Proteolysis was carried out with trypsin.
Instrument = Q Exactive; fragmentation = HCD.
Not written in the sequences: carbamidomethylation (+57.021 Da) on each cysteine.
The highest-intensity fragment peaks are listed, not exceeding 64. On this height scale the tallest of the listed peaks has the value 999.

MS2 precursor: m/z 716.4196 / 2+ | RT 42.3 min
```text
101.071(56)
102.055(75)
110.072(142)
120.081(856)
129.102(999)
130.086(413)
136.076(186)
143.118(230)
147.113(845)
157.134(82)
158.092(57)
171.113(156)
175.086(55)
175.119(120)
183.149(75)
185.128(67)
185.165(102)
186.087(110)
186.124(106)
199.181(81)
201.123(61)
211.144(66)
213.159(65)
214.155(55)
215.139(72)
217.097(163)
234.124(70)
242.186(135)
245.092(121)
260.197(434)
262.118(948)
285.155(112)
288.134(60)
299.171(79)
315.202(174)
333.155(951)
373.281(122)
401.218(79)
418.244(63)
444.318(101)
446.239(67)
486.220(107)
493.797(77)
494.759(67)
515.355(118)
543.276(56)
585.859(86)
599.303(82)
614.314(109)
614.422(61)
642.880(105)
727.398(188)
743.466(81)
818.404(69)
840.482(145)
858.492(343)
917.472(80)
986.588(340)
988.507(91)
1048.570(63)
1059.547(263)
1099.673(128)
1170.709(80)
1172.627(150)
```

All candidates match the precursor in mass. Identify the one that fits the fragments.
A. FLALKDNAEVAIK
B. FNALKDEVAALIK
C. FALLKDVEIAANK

B, namely FNALKDEVAALIK. Matching the b and y ions to the spectrum gives 4 for A, 23 for B and 2 for C.

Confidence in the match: 99%
Ion assignments:
y1-H2O 129.102
b3 333.155
b2 262.118
immonium F 120.081
y1 147.113
y2 260.197
y1-NH3 130.086
y8 858.492
y9 986.588
b10 1059.547
int. VA-CO 143.118
int. VA 171.113
b11 1172.627
y8-H2O 840.482
y2-H2O 242.186
y10 1099.673
y3 373.281
b2-NH3 245.092
y5 515.355
int. NA 186.087
y12^2+ 642.880
y4 444.318
b9 988.507
y11^2+ 585.859
int. AL-CO 157.134
y7 743.466
y11 1170.709
b8 917.472
int. NAL 299.171
y9^2+ 493.797
immonium E 102.055
a2 234.124
b7 818.404
int. AL 185.128
b4 446.239
b9^2+ 494.759
a4 418.244
y6 614.422
int. NA-CO 158.092